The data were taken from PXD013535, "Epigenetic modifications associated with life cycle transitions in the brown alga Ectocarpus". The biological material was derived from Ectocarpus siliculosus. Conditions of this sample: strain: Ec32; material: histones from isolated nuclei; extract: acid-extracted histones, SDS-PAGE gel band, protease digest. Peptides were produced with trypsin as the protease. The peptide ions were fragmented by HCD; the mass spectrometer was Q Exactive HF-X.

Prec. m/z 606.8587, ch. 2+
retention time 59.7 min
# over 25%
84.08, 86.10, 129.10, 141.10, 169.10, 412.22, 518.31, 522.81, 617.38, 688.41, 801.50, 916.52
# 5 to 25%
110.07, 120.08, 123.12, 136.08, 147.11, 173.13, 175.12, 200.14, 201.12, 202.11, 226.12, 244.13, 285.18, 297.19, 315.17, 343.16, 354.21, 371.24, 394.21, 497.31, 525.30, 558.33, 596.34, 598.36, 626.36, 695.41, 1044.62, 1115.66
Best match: PAKDLAVFPVR
Probability correct: 0.99
Calculated mass: 1211.7026 Da
Precursor mass error: +0.2 ppm
Share of listed intensity explained: 75%
Backbone bonds with an ion: 9 of 10
Protein's organism: Ectocarpus siliculosus
Measured neutral mass: 1211.703 Da
Termini: one end was not made by the enzyme
Identified fragments: 175.12 y1, 371.24 y3, 518.31 y4, 617.38 y5, 688.41 y6, 801.50 y7, 916.52 y8, 1044.62 y9, 522.81 y9^2+, 1115.66 y10, 558.33 y10^2+, 169.10 b2, 297.19 b3, 412.22 b4, 525.30 b5, 596.34 b6, 695.41 b7, 354.21 y3-NH3, 394.21 b4-H2O, 141.10 a2, 497.31 a5, 200.14 int(AK), 244.13 int(KD), 315.17 int(AKD), 84.08 immonium K-NH3, 86.10 immonium L/I, 120.08 immonium F